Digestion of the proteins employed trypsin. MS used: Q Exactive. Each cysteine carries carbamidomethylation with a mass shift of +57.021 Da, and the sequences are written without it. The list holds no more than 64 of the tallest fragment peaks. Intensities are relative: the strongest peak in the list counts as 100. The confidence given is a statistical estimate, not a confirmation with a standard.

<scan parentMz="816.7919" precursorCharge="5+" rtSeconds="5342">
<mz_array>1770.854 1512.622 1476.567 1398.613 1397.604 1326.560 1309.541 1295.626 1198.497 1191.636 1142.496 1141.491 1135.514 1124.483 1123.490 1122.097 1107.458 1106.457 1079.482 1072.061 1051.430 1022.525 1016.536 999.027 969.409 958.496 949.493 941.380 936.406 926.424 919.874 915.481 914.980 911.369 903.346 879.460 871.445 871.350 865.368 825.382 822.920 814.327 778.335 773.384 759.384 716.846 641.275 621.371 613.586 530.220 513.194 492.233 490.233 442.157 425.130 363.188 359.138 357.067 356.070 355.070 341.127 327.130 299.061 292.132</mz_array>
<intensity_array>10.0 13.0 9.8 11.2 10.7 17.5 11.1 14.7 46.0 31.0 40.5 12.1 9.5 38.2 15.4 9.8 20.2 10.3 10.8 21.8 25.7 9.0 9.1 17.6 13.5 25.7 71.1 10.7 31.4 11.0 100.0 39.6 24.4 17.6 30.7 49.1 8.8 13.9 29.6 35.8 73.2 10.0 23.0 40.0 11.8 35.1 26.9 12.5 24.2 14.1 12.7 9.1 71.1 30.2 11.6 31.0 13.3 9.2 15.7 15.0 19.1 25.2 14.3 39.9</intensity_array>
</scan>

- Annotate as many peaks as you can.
  y3 +SEK 363.19
y5 +YD 641.28
y6 +H 778.34
y7 +S 865.37
y8 +A 936.41
y9 +D 1051.43
y10 +F 1198.50
y11 +Q 1326.56
y12 +A 1397.60
y13 +D 1512.62
y14^2 +D 814.33
y15^2 +N 871.35
y16^2 +P 919.87
y16^3 613.59
y17^2 +V 969.41
b6 621.37
b12 1295.63
b13^2 +H 716.85
b14^2 +L 773.38
b15^2 +V 822.92
b16^2 +I 879.46
b17^2 +A 914.98
b18^2 +S 958.50
b20^2 +VQ 1072.06
y11-NH3 1309.54
y16-NH3^2 911.37
b18-H2O^2 949.49
b19-H2O^2 999.03
internal PND 327.13
internal PNDD 442.16
internal PNDDA 513.19
b17^2 13C 915.48
y12 13C 1398.61

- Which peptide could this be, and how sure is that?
  LVLGTHTSDEQNHLVIASVQVPNDDAQFDASHYDSEK
Probability: 99%

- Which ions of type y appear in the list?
  y3, y5, y6, y7, y8, y9, y10, y11, y12, y13, y14, y15, y16 and y17.

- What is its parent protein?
  Histone-binding protein RBBP4-like N-terminal domain-containing protein (rbb4l, A0A8P4KM68), residues 65 to 101.

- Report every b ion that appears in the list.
  b6, b12, b13, b14, b15, b16, b17, b18 and b20.